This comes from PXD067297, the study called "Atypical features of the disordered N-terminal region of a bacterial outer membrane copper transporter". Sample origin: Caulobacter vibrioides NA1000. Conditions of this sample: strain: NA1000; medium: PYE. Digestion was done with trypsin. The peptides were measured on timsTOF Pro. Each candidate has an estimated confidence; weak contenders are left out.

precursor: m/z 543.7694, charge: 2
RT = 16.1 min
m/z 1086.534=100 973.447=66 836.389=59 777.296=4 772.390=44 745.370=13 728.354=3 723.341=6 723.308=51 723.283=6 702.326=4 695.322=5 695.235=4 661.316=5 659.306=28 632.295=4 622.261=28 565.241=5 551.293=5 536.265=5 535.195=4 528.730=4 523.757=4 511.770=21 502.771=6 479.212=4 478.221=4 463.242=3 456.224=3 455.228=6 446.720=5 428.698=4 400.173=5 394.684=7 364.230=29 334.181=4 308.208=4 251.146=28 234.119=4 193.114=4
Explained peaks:
- y(4), 565.24
- y(5), 622.26
- y(6), 723.31
- y(7), 836.39
- y(8), 973.45
- b(2), 251.15
- b(3), 364.23
- y(6)-CH4SO, 659.31
- y(7)-CH4SO, 772.39
- y(8)-H2O^2, 478.22
- prec-CH4SO^2, 511.77
- prec, 1086.53
Suggested sequence: IHLTGNM[+15.9949]ER
Chance of being right: 99%
Error: -4.2 ppm
Bond coverage: 5 of 8
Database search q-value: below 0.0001
Source protein: Multicopper oxidase PcoA (CCNA_01015, A0A0H3C598)
Position in protein: 444-452
Neutral mass: 1085.524 Da
Order not shown by the fragments: N6-R9